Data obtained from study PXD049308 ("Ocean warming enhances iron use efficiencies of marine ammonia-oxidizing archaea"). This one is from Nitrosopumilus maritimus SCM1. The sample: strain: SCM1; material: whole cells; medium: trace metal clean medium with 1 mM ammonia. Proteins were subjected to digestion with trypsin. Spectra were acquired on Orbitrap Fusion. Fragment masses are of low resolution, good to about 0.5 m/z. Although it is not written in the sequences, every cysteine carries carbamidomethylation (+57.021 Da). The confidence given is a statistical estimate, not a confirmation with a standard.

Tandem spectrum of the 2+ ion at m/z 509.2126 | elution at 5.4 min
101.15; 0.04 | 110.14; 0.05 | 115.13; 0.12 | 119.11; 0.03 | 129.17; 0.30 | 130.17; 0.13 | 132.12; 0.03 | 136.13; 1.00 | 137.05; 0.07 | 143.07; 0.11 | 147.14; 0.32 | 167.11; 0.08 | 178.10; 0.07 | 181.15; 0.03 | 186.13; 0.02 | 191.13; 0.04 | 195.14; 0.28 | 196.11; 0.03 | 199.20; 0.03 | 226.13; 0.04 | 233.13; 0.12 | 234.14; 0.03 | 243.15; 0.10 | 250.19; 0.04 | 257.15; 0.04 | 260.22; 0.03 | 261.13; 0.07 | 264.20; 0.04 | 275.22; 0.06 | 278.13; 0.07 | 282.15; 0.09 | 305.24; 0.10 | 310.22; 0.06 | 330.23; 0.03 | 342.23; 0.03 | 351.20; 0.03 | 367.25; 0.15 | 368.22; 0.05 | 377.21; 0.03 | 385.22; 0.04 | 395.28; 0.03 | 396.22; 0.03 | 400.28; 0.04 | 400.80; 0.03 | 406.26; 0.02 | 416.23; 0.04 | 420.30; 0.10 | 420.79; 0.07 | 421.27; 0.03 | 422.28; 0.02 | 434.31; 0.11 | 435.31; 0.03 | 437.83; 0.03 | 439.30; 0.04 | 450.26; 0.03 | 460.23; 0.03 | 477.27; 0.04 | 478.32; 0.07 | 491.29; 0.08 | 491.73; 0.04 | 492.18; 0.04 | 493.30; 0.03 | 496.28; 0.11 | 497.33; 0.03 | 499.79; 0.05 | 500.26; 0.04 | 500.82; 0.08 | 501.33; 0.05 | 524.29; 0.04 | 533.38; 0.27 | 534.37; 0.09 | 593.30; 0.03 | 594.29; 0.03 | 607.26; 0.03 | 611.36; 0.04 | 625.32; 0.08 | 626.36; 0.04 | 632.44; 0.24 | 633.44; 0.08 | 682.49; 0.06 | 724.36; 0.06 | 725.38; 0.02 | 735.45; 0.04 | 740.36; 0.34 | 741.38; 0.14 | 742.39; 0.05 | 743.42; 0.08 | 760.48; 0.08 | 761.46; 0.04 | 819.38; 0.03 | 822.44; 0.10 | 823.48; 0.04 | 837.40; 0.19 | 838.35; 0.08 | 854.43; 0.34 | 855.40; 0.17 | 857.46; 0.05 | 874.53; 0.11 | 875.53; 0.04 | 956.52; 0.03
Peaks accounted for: 147.14 [y1 +K] | 310.22 [y2 +Y] | 367.25 [y3 +G] | 496.28 [y4 +E] | 625.32 [y5 +E] | 740.36 [y6 +D] | 854.43 [y7 +N] | 278.13 [b2 +YN] | 129.17 [y1-H2O] | 478.32 [y4-H2O] | 837.40 [y7-NH3] | 260.22 [b2-H2O] | 261.13 [b2-NH3] | 250.19 [a2] | 368.22 [y3 isotope] | 497.33 [y4 isotope] | 626.36 [y5 isotope] | 741.38 [y6 isotope] | 838.35 [y7-NH3 isotope] | 855.40 [y7 isotope]
Best match: YNDEEGYK [near certain]
Modifications: none | Calculated monoisotopic mass: 1016.4087 Da | Error: +1.9 ppm | From protein: Ig family protein (Nmar_0231, A9A2Z9) | Taxon: Nitrosopumilus maritimus | Residues the ladder does not order: none